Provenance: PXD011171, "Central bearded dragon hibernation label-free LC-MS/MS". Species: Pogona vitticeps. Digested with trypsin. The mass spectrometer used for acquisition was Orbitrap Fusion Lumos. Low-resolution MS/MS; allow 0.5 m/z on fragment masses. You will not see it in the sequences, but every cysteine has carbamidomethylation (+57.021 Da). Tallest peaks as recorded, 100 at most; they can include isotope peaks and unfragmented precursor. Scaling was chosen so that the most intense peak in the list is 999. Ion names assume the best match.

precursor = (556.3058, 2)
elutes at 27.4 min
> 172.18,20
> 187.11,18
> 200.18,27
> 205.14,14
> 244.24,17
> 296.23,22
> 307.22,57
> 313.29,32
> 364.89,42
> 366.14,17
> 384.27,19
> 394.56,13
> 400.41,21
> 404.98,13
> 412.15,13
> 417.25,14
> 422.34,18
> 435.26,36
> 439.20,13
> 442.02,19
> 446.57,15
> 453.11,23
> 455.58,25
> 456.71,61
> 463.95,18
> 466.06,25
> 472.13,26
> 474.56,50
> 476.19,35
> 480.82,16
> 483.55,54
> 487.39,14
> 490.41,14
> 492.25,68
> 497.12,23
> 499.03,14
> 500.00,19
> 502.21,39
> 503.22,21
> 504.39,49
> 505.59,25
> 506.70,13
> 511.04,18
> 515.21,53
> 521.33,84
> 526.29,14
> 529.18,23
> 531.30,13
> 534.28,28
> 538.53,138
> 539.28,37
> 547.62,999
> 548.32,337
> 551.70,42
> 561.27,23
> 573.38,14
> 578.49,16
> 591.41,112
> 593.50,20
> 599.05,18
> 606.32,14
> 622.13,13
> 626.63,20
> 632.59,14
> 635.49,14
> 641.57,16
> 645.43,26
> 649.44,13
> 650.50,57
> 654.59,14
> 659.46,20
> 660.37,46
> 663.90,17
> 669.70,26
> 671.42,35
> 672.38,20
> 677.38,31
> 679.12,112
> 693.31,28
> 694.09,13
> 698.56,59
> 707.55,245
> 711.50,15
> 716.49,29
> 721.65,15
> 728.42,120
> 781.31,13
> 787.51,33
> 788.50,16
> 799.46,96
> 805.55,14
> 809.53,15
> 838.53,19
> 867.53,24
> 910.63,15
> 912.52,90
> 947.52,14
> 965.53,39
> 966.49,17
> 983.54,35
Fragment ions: y2 +CK = 307.22 | y3 +K = 435.26 | y4 +V = 534.28 | y5 +G = 591.41 | y6 +H = 728.42 | y7 +A = 799.46 | y8 +L = 912.52 | y9 +A = 983.54 | b2 +QA = 200.18 | b3 +L = 313.29 | b5 +AH = 521.33 | b7 +GV = 677.38 | b9 +KC = 965.53 | b6-NH3 = 561.27 | b7-H2O = 659.46 | b7-NH3 = 660.37 | b8-H2O = 787.51 | precursor-H2O++ = 547.62 | b9 13C = 966.49
Peptide matches:
1) QALAHGVKCK (almost certain)
Monoisotopic mass: 1110.5968 Da; Precursor error: +0.2 ppm; Protein match: Aconitate hydratase, mitochondrial (ACO2, A0A6J0T4R1); Species: Pogona vitticeps; Precursor neutral mass: 1110.597 Da